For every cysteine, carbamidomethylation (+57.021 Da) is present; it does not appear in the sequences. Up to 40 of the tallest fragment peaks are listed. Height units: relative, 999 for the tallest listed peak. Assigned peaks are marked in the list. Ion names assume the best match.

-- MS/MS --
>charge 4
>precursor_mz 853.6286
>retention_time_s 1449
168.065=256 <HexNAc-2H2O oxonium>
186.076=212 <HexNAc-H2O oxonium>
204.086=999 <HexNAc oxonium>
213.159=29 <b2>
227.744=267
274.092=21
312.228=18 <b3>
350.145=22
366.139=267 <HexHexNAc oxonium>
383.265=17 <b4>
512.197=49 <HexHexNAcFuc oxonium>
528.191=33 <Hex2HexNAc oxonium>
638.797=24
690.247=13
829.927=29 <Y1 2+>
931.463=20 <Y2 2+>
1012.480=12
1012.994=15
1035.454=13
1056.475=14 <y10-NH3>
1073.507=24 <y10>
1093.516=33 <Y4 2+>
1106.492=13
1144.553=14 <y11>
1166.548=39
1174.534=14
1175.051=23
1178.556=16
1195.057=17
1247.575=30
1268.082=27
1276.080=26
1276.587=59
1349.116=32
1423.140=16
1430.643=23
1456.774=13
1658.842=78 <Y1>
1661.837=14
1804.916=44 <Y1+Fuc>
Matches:
1. VLVAPPSEEANTTK carrying about 1956 Da of N-glycan of unsettled composition | probable

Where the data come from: Cleavage enzyme: trypsin. Fragmentation type: HCD.